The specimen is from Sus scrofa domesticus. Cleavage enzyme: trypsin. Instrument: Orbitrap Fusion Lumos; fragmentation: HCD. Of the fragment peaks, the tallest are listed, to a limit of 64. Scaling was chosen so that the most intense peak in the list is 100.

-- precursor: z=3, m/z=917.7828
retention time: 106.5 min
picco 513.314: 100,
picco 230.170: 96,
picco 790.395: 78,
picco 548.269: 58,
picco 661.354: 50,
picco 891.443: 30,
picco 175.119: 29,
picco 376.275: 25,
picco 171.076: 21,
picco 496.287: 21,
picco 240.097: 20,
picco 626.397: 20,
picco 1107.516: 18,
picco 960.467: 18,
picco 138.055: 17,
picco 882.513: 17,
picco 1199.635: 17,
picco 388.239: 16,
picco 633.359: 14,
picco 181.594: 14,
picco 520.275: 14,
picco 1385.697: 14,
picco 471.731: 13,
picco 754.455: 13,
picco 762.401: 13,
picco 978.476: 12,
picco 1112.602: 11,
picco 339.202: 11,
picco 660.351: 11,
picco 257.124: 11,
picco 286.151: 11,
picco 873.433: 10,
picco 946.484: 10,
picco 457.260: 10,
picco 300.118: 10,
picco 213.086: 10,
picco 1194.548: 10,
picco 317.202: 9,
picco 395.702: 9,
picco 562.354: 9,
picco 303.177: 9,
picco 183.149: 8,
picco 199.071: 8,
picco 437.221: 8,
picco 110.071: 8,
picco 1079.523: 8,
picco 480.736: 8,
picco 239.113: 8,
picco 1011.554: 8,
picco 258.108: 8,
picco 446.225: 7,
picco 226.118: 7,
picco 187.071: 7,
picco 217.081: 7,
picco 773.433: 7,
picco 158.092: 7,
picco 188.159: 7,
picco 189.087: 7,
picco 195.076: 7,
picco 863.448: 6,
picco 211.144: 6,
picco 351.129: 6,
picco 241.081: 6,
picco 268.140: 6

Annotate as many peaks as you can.
m/z 175.119: y1+ +R
m/z 303.177: y2+ +Q
m/z 513.314: y4+ +PL
m/z 626.397: y5+ +L
m/z 754.455: y6+ +Q
m/z 882.513: y7+ +Q
m/z 1011.554: y8+ +E
m/z 1112.602: y9+ +T
m/z 1199.635: y10+ +S
m/z 1385.697: y12+ +GE
m/z 317.202: b1+ +(tmt)-S
m/z 388.239: b2+ +A
m/z 548.269: b3+ +C(cam)
m/z 661.354: b4+ +L
m/z 790.395: b5+ +E
m/z 891.443: b6+ +T
m/z 978.476: b7+ +S
m/z 1107.516: b8+ +E
m/z 1194.548: b9+ +S
m/z 158.092: y1-NH3+
m/z 286.151: y2-NH3+
m/z 496.287: y4-NH3+
m/z 873.433: b6-H2O+
m/z 960.467: b7-H2O+
m/z 520.275: a3+
m/z 633.359: a4+
m/z 762.401: a5+
m/z 863.448: a6+
m/z 1079.523: a8+
m/z 171.076: TS-H2O internal
m/z 183.149: LP-CO internal
m/z 187.071: GE internal
m/z 189.087: TS internal
m/z 199.071: SE-H2O internal
m/z 211.144: LP internal
m/z 217.081: SE internal
m/z 240.097: EQ-H2O internal
m/z 257.124: QQ internal
m/z 258.108: EQ internal
m/z 339.202: QLP internal
m/z 230.170: tag ion

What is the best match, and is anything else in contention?
#1 (tmt)-SAC(cam)LETSESTAGESTEQQLPLQR, probability 99%